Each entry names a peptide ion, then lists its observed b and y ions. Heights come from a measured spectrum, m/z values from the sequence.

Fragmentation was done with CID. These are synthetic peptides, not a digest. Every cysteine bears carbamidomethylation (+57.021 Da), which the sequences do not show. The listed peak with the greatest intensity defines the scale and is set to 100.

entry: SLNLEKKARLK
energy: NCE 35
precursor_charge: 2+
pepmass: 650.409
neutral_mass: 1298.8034
    (1212.779 1) "y10"
    (1153.705 26) "b10"
    (1099.695 8) "y9"
    (1040.621 12) "b9"
    (985.652 16) "y8"
    (884.520 10) "b8"
    (872.568 49) "y7"
    (813.483 18) "b7"
    (743.525 87) "y6"
    (685.388 3) "b6"
    (615.430 100) "y5"
    (606.893 13) "y10++"
    (577.356 93) "b10++"
    (557.293 24) "b5"
    (550.351 71) "y9++"
    (520.814 40) "b9++"
    (493.329 22) "y8++"
    (487.335 60) "y4"
    (436.787 5) "y7++"
    (428.250 21) "b4"
    (416.298 18) "y3"
    (407.245 7) "b7++"
    (372.266 11) "y6++"
    (343.198 2) "b6++"
    (315.166 22) "b3"
    (308.219 1) "y5++"
    (260.197 6) "y2"
    (201.123 3) "b2"

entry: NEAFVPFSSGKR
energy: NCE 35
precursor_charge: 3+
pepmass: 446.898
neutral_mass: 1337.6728
    (877.489 1) "y8"
    (778.421 4) "y7"
    (681.368 1) "y6"
    (658.320 1) "b6"
    (612.822 4) "y11++"
    (582.788 1) "b11++"
    (561.267 2) "b5"
    (548.301 100) "y10++"
    (512.782 44) "y9++"
    (462.198 2) "b4"
    (447.267 1) "y4"
    (439.248 19) "y8++"
    (389.714 26) "y7++"
    (360.235 1) "y3"
    (341.188 1) "y6++"
    (315.130 12) "b3"
    (303.214 1) "y2"
    (267.653 1) "y5++"
    (244.093 24) "b2"
    (224.137 1) "y4++"
    (175.119 1) "y1"
    (152.111 1) "y2++"

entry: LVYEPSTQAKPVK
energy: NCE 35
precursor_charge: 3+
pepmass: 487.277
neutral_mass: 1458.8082
    (955.557 4) "y9"
    (858.504 1) "y8"
    (790.398 1) "b7"
    (771.472 1) "y7"
    (689.350 1) "b6"
    (673.869 47) "y12++"
    (670.425 1) "y6"
    (657.359 1) "b12++"
    (607.824 1) "b11++"
    (602.318 1) "b5"
    (542.803 27) "y10++"
    (505.266 11) "b4"
    (478.282 100) "y9++"
    (471.329 1) "y4"
    (429.756 1) "y8++"
    (386.240 2) "y7++"
    (376.223 8) "b3"
    (343.234 2) "y3"
    (335.716 1) "y6++"
    (246.181 1) "y2"
    (236.168 1) "y4++"
    (213.160 85) "b2"
    (147.113 1) "y1"

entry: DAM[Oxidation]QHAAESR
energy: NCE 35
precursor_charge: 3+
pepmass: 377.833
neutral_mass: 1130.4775
    (870.341 1) "b8"
    (741.298 1) "b7"
    (670.327 1) "y6"
    (670.261 1) "b6"
    (599.224 1) "b5"
    (533.268 4) "y5"
    (508.733 5) "y9++"
    (479.190 1) "b9++"
    (473.214 100) "y8++"
    (462.231 9) "y4"
    (462.165 9) "b4"
    (435.674 8) "b8++"
    (399.696 39) "y7++"
    (391.194 51) "y3"
    (371.153 11) "b7++"
    (335.667 18) "y6++"
    (335.634 18) "b6++"
    (334.107 9) "b3"
    (300.116 10) "b5++"
    (267.138 3) "y5++"
    (262.151 11) "y2"
    (231.619 1) "y4++"
    (196.100 1) "y3++"
    (187.071 14) "b2"
    (175.119 2) "y1"

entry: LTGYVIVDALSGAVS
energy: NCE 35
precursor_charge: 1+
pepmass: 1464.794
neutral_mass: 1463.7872
    (1359.752 100) "b14"
    (1351.710 1) "y14"
    (1260.683 59) "b13"
    (1250.663 1) "y13"
    (1189.646 6) "b12"
    (1132.625 7) "b11"
    (1045.593 11) "b10"
    (1030.578 3) "y11"
    (932.509 8) "b9"
    (931.509 2) "y10"
    (861.472 2) "b8"
    (818.425 1) "y9"
    (746.445 2) "b7"
    (719.357 1) "y8"
    (647.376 1) "b6"
    (604.330 1) "y7"
    (534.292 1) "b5"
    (533.293 1) "y6"

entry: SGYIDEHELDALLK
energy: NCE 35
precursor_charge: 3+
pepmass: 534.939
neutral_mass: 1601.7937
    (1343.611 1) "b12"
    (1230.527 1) "b11"
    (1182.600 1) "y10"
    (1067.573 1) "y9"
    (1044.463 1) "b9"
    (938.531 1) "y8"
    (931.379 1) "b8"
    (802.337 2) "b7"
    (801.472 3) "y7"
    (758.388 26) "y13++"
    (729.877 100) "y12++"
    (728.851 1) "b13++"
    (672.429 3) "y6"
    (672.309 3) "b12++"
    (665.278 1) "b6"
    (648.346 74) "y11++"
    (615.767 1) "b11++"
    (591.804 49) "y10++"
    (580.249 1) "b10++"
    (559.345 3) "y5"
    (534.290 1) "y9++"
    (522.735 4) "b9++"
    (469.769 3) "y8++"
    (466.193 1) "b8++"
    (444.318 3) "y4"
    (421.208 4) "b4"
    (401.672 1) "b7++"
    (401.239 1) "y7++"
    (373.281 1) "y3"
    (336.718 1) "y6++"
    (308.124 14) "b3"
    (280.176 1) "y5++"
    (260.197 1) "y2"
    (187.144 1) "y3++"

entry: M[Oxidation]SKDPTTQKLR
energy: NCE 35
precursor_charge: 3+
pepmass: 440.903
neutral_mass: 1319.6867
    (958.532 1) "y8"
    (905.403 1) "b8"
    (843.505 1) "y7"
    (777.345 1) "b7"
    (746.452 1) "y6"
    (676.297 1) "b6"
    (645.404 3) "y5"
    (587.333 2) "y10++"
    (544.357 5) "y4"
    (543.817 3) "y9++"
    (517.253 1) "b9++"
    (478.197 57) "b4"
    (453.205 1) "b8++"
    (422.256 100) "y7++"
    (416.298 4) "y3"
    (389.176 2) "b7++"
    (373.730 1) "y6++"
    (363.170 4) "b3"
    (338.652 1) "b6++"
    (323.206 3) "y5++"
    (288.203 3) "y2"
    (288.128 3) "b5++"
    (235.075 1) "b2"
    (208.653 1) "y3++"
    (182.088 1) "b3++"
    (175.119 6) "y1"

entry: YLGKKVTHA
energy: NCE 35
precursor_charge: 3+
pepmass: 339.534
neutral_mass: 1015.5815
    (790.482 1) "b7"
    (590.366 1) "b5"
    (555.325 3) "y5"
    (464.274 11) "b8++"
    (462.271 1) "b4"
    (427.266 51) "y8++"
    (427.230 51) "y4"
    (370.724 100) "y7++"
    (342.214 1) "y6++"
    (334.176 28) "b3"
    (328.162 7) "y3"
    (295.687 3) "b5++"
    (278.166 5) "y5++"
    (277.155 13) "b2"
    (231.639 1) "b4++"
    (227.114 1) "y2"
    (214.119 3) "y4++"

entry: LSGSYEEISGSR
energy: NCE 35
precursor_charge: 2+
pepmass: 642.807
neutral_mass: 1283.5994
    (1171.523 16) "y11"
    (1110.495 4) "b11"
    (1084.491 78) "y10"
    (1027.469 18) "y9"
    (1023.463 3) "b10"
    (966.441 13) "b9"
    (940.437 66) "y8"
    (879.409 37) "b8"
    (777.374 100) "y7"
    (766.325 25) "b7"
    (648.331 45) "y6"
    (637.283 1) "b6"
    (586.265 28) "y11++"
    (542.749 19) "y10++"
    (519.289 51) "y5"
    (514.238 1) "y9++"
    (508.240 15) "b5"
    (470.722 5) "y8++"
    (406.204 98) "y4"
    (389.190 1) "y7++"
    (345.177 8) "b4"
    (319.172 40) "y3"
    (262.151 6) "y2"
    (258.145 2) "b3"
    (201.123 8) "b2"

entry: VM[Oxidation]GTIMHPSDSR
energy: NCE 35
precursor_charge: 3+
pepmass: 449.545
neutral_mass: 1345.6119
    (970.448 1) "b9"
    (942.446 1) "y8"
    (883.416 1) "b8"
    (829.362 1) "y7"
    (786.364 5) "b7"
    (698.322 4) "y6"
    (649.305 3) "b6"
    (624.279 46) "y11++"
    (561.263 27) "y5"
    (550.761 100) "y10++"
    (543.241 74) "b10++"
    (522.251 5) "y9++"
    (518.264 4) "b5"
    (485.728 1) "b9++"
    (471.727 7) "y8++"
    (464.210 2) "y4"
    (442.212 2) "b8++"
    (415.185 4) "y7++"
    (405.180 5) "b4"
    (393.685 19) "b7++"
    (377.178 1) "y3"
    (349.664 5) "y6++"
    (304.133 2) "b3"
    (281.135 9) "y5++"
    (262.151 53) "y2"
    (247.111 11) "b2"
    (189.093 1) "y3++"
    (175.119 2) "y1"

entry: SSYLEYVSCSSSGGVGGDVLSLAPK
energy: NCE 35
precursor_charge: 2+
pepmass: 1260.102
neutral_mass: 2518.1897
    (1939.943 18) "y20"
    (1891.801 6) "b19"
    (1792.733 5) "b18"
    (1776.880 19) "y19"
    (1677.811 95) "y18"
    (1677.706 95) "b17"
    (1620.685 10) "b16"
    (1590.779 29) "y17"
    (1563.663 55) "b15"
    (1464.595 15) "b14"
    (1430.749 44) "y16"
    (1407.573 7) "b13"
    (1350.552 4) "b12"
    (1343.717 34) "y15"
    (1263.520 2) "b11"
    (1216.586 21) "y24++"
    (1176.488 15) "b10"
    (1173.070 7) "y23++"
    (1169.652 65) "y13"
    (1112.631 77) "y12"
    (1091.538 5) "y22++"
    (1089.456 14) "b9"
    (1055.609 23) "y11"
    (1034.996 18) "y21++"
    (970.475 14) "y20++"
    (956.541 100) "y10"
    (929.425 11) "b8"
    (899.520 28) "y9"
    (888.943 21) "y19++"
    (842.498 19) "y8"
    (842.393 19) "b7"
    (839.409 10) "y18++"
    (743.325 11) "b6"
    (727.471 18) "y7"
    (715.878 31) "y16++"
    (628.846 13) "y14++"
    (628.403 13) "y6"
    (585.330 9) "y13++"
    (580.261 11) "b5"
    (515.319 27) "y5"
    (451.219 3) "b4"
    (428.287 2) "y4"

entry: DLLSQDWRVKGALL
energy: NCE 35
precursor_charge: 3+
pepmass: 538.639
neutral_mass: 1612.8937
    (1113.569 1) "b9"
    (1014.500 1) "b8"
    (942.588 1) "y8"
    (858.399 1) "b7"
    (749.941 1) "y13++"
    (741.907 35) "b13++"
    (685.365 4) "b12++"
    (672.320 5) "b6"
    (636.857 100) "y11++"
    (621.336 4) "b10++"
    (600.408 1) "y6"
    (593.341 11) "y10++"
    (557.293 1) "b5"
    (557.288 1) "b9++"
    (529.311 5) "y9++"
    (507.754 1) "b8++"
    (501.340 2) "y5"
    (471.798 21) "y8++"
    (429.234 4) "b4"
    (378.758 2) "y7++"
    (373.245 1) "y4"
    (342.202 13) "b3"
    (316.223 1) "y3"
    (251.173 1) "y5++"
    (245.186 1) "y2"
    (229.118 33) "b2"

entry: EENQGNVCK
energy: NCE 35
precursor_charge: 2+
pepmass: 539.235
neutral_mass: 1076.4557
    (948.420 5) "y8"
    (931.357 13) "b8"
    (819.378 17) "y7"
    (771.327 23) "b7"
    (705.335 31) "y6"
    (672.258 16) "b6"
    (577.276 100) "y5"
    (520.255 99) "y4"
    (501.194 29) "b4"
    (410.193 27) "y7++"
    (406.212 49) "y3"
    (373.135 7) "b3"
    (353.171 1) "y6++"
    (307.143 97) "y2"
    (289.142 16) "y5++"
    (259.092 8) "b2"

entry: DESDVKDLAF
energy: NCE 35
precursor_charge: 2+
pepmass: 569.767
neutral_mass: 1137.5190
    (973.447 100) "b9"
    (902.410 23) "b8"
    (894.457 35) "y8"
    (807.425 8) "y7"
    (789.326 2) "b7"
    (692.398 9) "y6"
    (674.299 2) "b6"
    (593.329 25) "y5"
    (546.204 24) "b5"
    (512.253 1) "y9++"
    (487.227 22) "b9++"
    (465.234 2) "y4"
    (451.709 3) "b8++"
    (447.732 2) "y8++"
    (447.136 7) "b4"
    (404.216 2) "y7++"
    (395.167 1) "b7++"
    (350.207 1) "y3"
    (346.703 1) "y6++"
    (332.109 4) "b3"
    (297.168 1) "y5++"
    (245.077 16) "b2"
    (237.123 11) "y2"
    (166.086 15) "y1"